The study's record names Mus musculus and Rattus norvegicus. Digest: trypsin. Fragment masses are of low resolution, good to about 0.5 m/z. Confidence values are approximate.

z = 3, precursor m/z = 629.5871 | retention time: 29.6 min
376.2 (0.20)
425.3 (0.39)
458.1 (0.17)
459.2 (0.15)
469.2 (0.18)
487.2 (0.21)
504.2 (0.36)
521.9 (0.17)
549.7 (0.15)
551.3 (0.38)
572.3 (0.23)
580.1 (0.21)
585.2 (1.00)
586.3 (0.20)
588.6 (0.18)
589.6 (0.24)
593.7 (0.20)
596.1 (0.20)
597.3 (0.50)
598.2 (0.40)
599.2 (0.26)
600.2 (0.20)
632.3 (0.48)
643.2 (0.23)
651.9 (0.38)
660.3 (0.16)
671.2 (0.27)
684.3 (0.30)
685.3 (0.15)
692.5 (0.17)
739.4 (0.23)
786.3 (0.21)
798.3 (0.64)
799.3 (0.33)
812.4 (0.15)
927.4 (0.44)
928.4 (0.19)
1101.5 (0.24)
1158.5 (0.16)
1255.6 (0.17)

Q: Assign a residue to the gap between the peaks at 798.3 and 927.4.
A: The interval measures 129.1 and matches glutamate (E), residue mass 129.0.

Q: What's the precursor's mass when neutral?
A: Using (m/z − 1.00728) × 3, the mass is 1885.739 Da.

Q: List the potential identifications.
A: C(cam)NTQQPGC(pam)ENVC(cam)YDK
Confidence: 90%
Lower-ranked matches: -

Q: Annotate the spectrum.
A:
b3: 376.2
y3: 425.3
b4-NH3: 487.2
b4: 504.2
y8 2+: 551.3
y9 2+: 580.1
y4: 585.2
y4 isotope: 586.3
b5: 632.3
b11 2+: 651.9
y5: 684.3
y5 isotope: 685.3
y11 2+: 692.5
b7: 786.3
y6: 798.3
y6 isotope: 799.3
y7: 927.4
y7 isotope: 928.4
y8: 1101.5
y9: 1158.5
y10: 1255.6

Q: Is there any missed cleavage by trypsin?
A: The peptide contains none.

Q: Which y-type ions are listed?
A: y3, y4, y5, y6, y7, y8, y9, y10 and y11.

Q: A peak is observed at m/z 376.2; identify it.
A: m/z 376.2 represents b3, namely the first 3 residues (CNT), charge 1+.

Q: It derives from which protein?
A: Gap junction alpha-1 protein (Gja1, P23242, Mus musculus), residues 54 to 68 (other genes whose proteins hold it: 1).